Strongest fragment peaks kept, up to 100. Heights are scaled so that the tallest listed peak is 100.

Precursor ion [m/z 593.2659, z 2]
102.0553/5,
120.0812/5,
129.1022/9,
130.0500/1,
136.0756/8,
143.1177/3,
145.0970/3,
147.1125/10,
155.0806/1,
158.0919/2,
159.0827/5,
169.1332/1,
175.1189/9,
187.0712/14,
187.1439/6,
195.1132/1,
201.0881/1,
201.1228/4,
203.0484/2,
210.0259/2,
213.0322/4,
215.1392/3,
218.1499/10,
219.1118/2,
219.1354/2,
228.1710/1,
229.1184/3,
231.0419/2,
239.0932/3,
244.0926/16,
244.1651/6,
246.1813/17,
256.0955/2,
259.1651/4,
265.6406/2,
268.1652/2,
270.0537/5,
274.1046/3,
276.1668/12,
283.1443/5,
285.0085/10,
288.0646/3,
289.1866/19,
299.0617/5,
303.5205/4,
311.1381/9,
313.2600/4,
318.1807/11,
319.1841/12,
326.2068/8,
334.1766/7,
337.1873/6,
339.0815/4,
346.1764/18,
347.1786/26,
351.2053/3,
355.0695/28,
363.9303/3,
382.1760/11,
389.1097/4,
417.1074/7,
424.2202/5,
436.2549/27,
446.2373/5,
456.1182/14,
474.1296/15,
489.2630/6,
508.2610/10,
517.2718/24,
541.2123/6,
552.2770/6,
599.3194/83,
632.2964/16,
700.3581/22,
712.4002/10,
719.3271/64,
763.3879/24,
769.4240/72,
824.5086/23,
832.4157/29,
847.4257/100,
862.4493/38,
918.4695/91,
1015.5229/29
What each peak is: 147.1125 y1 +K, 218.1499 y2 +A, 289.1866 y3 +A, 436.2549 y4 +F, 599.3194 y5 +Y, 712.4002 y6 +I, 769.4240 y7 +G, 231.0419 b2 +C(+39.99)S, 288.0646 b3 +G, 417.1074 b4 +E, 474.1296 b5 +G, 129.1022 y1-H2O, 201.1228 y2-NH3, 213.0322 b2-H2O, 270.0537 b3-H2O, 456.1182 b5-H2O, 203.0484 a2, 389.1097 a4, 244.0926 int. GEG, 274.1046 int. SGE, 334.1766 int. GIY, 382.1760 int. YFA, 424.2202 int. IYF, 102.0553 imm E, 120.0812 imm F, 136.0756 imm Y
Peptide candidates: {"C(+39.99)SGEGIYFAAK": "75%"}

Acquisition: The material is from Chlamydomonas reinhardtii. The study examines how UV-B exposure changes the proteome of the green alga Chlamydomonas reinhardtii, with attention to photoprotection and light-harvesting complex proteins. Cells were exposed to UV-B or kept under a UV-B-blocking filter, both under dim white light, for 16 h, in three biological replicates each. Sample details: material: cells, membrane-enriched pellet; treatment: control (UV-B blocked); time: 16 h; medium: High Salt Medium. The digest was prepared with trypsin. The measurements were made on Q Exactive HF.